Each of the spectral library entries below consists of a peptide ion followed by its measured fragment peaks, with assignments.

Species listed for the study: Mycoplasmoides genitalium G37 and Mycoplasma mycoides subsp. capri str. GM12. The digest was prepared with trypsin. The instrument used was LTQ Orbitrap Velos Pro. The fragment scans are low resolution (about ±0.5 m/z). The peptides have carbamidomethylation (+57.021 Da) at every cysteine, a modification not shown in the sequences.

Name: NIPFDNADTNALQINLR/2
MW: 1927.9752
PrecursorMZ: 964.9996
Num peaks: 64
490.3 2
589.3 2
643.4 4 y5
643.5 3
755.4 2 b7-NH3
756.5 2 y6
756.6 2
770.5 2
772.4 2
772.5 4 b7
772.6 2
842.4 4 y15-H2O 2+
842.5 3
851.8 2
930.8 2
942.6 3
946.5 2
947.4 5
1017.7 2
1069.5 2
1069.6 4
1069.7 6
1069.8 6
1069.9 3
1107.6 3
1107.7 3
1119.7 2
1139.5 2
1139.6 2 y10-H2O
1157.6 2
1157.7 5 y10
1157.8 4
1222.6 3
1222.7 3
1228.6 2
1228.7 3 y11
1286.7 2 b12
1341.8 3
1342.9 2
1393.7 3
1393.8 3
1414.7 2
1414.8 2 b13
1527.7 3 b14
1527.8 2
1684.9 6
1685.0 6 y15-NH3
1685.7 4
1701.7 28
1701.9 92
1702.0 100 y15
1702.2 32
1702.4 2
1702.5 5
1703.2 7
1703.4 4
1823.7 3
1823.9 3
1884.9 4
1892.7 3
1894.0 11
1894.2 10
2419.4 2
3367.9 2
Chance of being right: 99%